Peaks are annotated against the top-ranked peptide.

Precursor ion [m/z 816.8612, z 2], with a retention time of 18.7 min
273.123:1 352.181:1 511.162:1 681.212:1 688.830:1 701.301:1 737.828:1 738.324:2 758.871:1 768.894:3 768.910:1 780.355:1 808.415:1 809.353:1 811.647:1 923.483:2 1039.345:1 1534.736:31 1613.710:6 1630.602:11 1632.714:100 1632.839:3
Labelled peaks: 737.828 (y16 2+), 273.123 (b4), 511.162 (b6 +AS(+79.97)), 701.301 (b16 2+), 688.830 (y16-H3PO4 2+), 1632.714 (p), 738.324 (y16 2+ isotope)
Ranked matches:
1) GTGGAS(+79.97)AEGGPTGLAHGR	40%
2) GTGGASAEGGPT(+79.97)GLAHGR	15%
3) another sequence or form	45%
Too few site-determining ions to place the modification firmly.
Observed mass: 1631.708 Da

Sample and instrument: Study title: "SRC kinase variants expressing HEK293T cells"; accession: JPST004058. Sample species: Homo sapiens. Experimental condition: strain: HEK293T; material: cell lysate; extract: TiO2 phosphopeptide enrichment. Proteins were proteolysed with trypsin.